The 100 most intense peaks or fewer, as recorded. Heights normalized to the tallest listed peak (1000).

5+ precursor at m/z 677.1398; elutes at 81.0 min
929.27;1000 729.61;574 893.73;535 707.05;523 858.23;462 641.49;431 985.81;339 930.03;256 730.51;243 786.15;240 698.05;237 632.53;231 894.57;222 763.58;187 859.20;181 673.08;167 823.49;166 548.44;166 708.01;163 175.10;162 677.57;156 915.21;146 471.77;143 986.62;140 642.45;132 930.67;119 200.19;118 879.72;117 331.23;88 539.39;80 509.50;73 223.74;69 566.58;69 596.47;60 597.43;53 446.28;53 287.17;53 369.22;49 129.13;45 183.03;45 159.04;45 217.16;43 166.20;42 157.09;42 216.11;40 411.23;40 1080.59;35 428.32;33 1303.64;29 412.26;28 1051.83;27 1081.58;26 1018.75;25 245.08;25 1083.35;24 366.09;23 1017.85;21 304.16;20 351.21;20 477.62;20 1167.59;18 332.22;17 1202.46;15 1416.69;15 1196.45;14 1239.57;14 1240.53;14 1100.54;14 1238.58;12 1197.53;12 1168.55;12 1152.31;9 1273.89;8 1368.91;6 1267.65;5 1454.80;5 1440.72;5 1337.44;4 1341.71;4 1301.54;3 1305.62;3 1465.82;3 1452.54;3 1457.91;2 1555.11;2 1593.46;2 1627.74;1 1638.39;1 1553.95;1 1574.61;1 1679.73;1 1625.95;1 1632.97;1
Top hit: FRPSLEERLESIISGAALMADSSCTRDDRR, probability 99%
Molecular formula: C139H233N45O49S2
Mass error: +1.8 ppm
Explained intensity: 57%
Bonds covered: 13 of 29
Observed mass: 3380.663 Da
Residues the ladder does not order: F1-R2, P3-S11, S14-G15, A20-D21, S22-D27
Peaks accounted for: 157.09 = y1-H2O, 166.20 = y2 2+, 175.10 = y1, 223.74 = y3 2+, 287.17 = b2-NH3, 304.16 = b2, 331.23 = y2, 428.32 = y3-H2O, 446.28 = y3, 548.44 = y9 2+, 641.49 = y11 2+, 673.08 = b11 2+, 707.05 = y12 2+, 729.61 = b12 2+, 763.58 = y13 2+, 786.15 = b13 2+, 858.23 = b15 2+, 893.73 = b16 2+, 929.27 = b17 2+, 985.81 = b18 2+

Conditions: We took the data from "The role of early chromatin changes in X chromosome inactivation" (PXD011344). This sample is of Mus musculus origin. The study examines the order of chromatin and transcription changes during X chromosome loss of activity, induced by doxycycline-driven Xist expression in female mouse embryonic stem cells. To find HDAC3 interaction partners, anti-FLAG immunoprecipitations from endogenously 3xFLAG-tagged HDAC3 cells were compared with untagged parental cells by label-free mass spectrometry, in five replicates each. Recorded for this sample: strain: TX1072 female embryonic stem cell line or derived clone; material: embryonic stem cell nuclear extract; extract: anti-FLAG immunoprecipitation, on-bead digest. Protease used: trypsin. Acquired on Orbitrap Fusion with HCD. Fragment m/z values are accurate only to about 0.5.